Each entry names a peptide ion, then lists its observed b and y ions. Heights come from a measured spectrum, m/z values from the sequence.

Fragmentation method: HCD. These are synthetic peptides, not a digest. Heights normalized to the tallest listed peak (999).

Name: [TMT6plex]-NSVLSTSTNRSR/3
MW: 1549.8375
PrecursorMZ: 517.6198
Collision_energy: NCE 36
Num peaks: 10
175.119 444 y1
262.151 111 y2
344.213 222 b1
431.245 555 b2
530.314 999 b3
532.295 444 y4
643.398 333 b4
645.354 111 b10(2+)
688.870 333 b11(2+)
730.430 111 b5

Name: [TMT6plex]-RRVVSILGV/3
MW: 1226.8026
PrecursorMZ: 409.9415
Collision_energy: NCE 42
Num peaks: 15
118.086 827 y1
175.108 578 y2
271.690 203 b2(2+)
321.224 94 b3(2+)
370.758 250 b4(2+)
386.271 78 b1
401.276 94 y4
414.274 999 b5(2+)
470.816 297 b6(2+)
527.358 78 b7(2+)
555.869 31 b8(2+)
641.441 16 b3
740.509 47 b4
827.541 125 b5
940.625 31 b6

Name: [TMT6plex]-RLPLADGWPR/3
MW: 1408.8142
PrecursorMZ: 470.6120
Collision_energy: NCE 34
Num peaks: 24
175.119 180 y1
193.639 180 b1(2+)
250.181 50 b2(2+)
272.172 160 y2
298.708 40 b3(2+)
355.250 90 b4(2+)
386.271 50 b1
390.768 90 b5(2+)
448.282 999 b6(2+)
456.240 30 y8(2+)
458.251 40 y3
476.793 290 b7(2+)
499.355 10 b2
515.273 699 y4
569.832 300 b8(2+)
618.359 30 b9(2+)
630.299 200 y5
701.337 270 y6
709.492 10 b4
814.421 30 y7
895.556 10 b6
911.473 70 y8
952.578 60 b7
1024.557 10 y9

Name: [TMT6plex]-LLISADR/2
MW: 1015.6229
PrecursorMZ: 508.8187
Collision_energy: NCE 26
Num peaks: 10
175.119 919 y1
343.254 170 b1
448.215 60 y4
456.338 180 b2
561.299 80 y5
569.422 210 b3
656.454 130 b4
674.383 220 y6
727.492 100 b5
842.518 999 b6

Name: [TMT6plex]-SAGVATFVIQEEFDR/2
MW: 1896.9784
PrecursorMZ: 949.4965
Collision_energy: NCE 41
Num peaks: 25
175.119 999 y1
290.146 70 y2
317.202 549 b1
388.239 350 b2
437.214 290 y3
445.261 729 b3
544.329 549 b4
566.257 320 y4
615.366 440 b5
695.299 80 y5
716.414 539 b6
823.358 100 y6
863.482 509 b7
936.442 120 y7
962.551 400 b8
1035.510 120 y8
1075.635 110 b9
1182.579 100 y9
1203.693 40 b10
1283.627 130 y10
1354.664 240 y11
1453.732 60 y12
1510.754 150 y13
1581.791 110 y14
1723.874 80 b14

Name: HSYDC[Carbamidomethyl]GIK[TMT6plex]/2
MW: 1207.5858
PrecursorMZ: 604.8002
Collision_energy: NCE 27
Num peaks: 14
225.098 999 b2
376.276 470 y1
388.162 150 b3
489.360 70 y2
503.188 260 b4
536.271 50 y7(2+)
546.381 200 y3
663.219 90 b5
706.412 310 y4
720.241 50 b6
821.439 340 y5
833.325 120 b7
984.502 649 y6
1071.534 300 y7